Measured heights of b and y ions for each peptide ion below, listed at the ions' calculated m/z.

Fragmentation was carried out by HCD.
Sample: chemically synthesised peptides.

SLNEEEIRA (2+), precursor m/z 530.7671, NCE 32
201.123 Th, 31 = b2
246.156 Th, 13 = y2
315.166 Th, 6 = b3
359.240 Th, 20 = y3
430.709 Th, 4 = y7++
444.209 Th, 3 = b4
488.283 Th, 25 = y4
617.325 Th, 43 = y5
746.368 Th, 35 = y6
860.411 Th, 100 = y7

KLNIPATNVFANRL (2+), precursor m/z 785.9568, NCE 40
242.186 Th, 7 = b2
288.203 Th, 4 = y2
356.229 Th, 17 = b3
402.246 Th, 3 = y3
469.313 Th, 7 = b4
473.283 Th, 5 = y4
620.352 Th, 9 = y5
719.420 Th, 4 = y6
833.463 Th, 5 = y7
934.510 Th, 6 = y8
1005.548 Th, 8 = y9
1102.600 Th, 100 = y10
1215.684 Th, 6 = y11
1329.727 Th, 8 = y12
1442.811 Th, 3 = y13

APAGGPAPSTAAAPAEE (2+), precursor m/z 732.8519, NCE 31
148.060 Th, 5 = y1
169.097 Th, 33 = b2
240.134 Th, 9 = b3
277.103 Th, 10 = y2
348.140 Th, 5 = y3
445.193 Th, 100 = y4
451.230 Th, 13 = b6
516.230 Th, 11 = y5
522.267 Th, 17 = b7
807.400 Th, 9 = b10
878.437 Th, 19 = b11
949.474 Th, 19 = b12
1020.511 Th, 53 = b13
1117.564 Th, 6 = b14

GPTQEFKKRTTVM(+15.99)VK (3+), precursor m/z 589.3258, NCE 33
147.113 Th, 60 = y1
155.081 Th, 69 = b2
246.181 Th, 23 = y2
256.129 Th, 23 = b3
384.188 Th, 6 = b4
393.217 Th, 9 = y3
425.744 Th, 9 = y7++
489.792 Th, 14 = y8++
553.839 Th, 17 = y9++
627.374 Th, 43 = y10++
687.380 Th, 14 = b12++
691.895 Th, 71 = y11++
755.924 Th, 89 = y12++
760.898 Th, 23 = b13++
788.394 Th, 11 = b7
806.448 Th, 100 = y13++
810.432 Th, 9 = b14++

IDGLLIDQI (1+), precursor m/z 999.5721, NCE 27
229.118 Th, 6 = b2
260.160 Th, 7 = y2
286.140 Th, 42 = b3
375.187 Th, 10 = y3
399.224 Th, 100 = b4
488.271 Th, 13 = y4
512.308 Th, 90 = b5
601.356 Th, 9 = y5
625.392 Th, 21 = b6
740.419 Th, 21 = b7
868.477 Th, 11 = b8

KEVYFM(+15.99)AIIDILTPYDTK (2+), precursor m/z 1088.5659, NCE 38
147.113 Th, 16 = y1
248.160 Th, 45 = y2
258.145 Th, 16 = b2
357.213 Th, 15 = b3
363.187 Th, 26 = y3
520.277 Th, 5 = b4
526.251 Th, 6 = y4
623.304 Th, 100 = y5
667.345 Th, 6 = b5
724.351 Th, 26 = y6
814.380 Th, 4 = b6
837.435 Th, 11 = y7
885.417 Th, 11 = b7
950.519 Th, 4 = y8
998.502 Th, 6 = b8
1065.546 Th, 6 = y9
1178.630 Th, 5 = y10
1226.613 Th, 4 = b10

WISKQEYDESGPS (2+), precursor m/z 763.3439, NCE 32
203.103 Th, 100 = y2
260.124 Th, 26 = y3
300.171 Th, 8 = b2
347.156 Th, 7 = y4
387.203 Th, 4 = b3
643.356 Th, 6 = b5
772.399 Th, 4 = b6
935.462 Th, 4 = b7
1050.489 Th, 5 = b8
1179.532 Th, 4 = b9
1226.517 Th, 11 = y11
1266.564 Th, 3 = b10
1323.585 Th, 6 = b11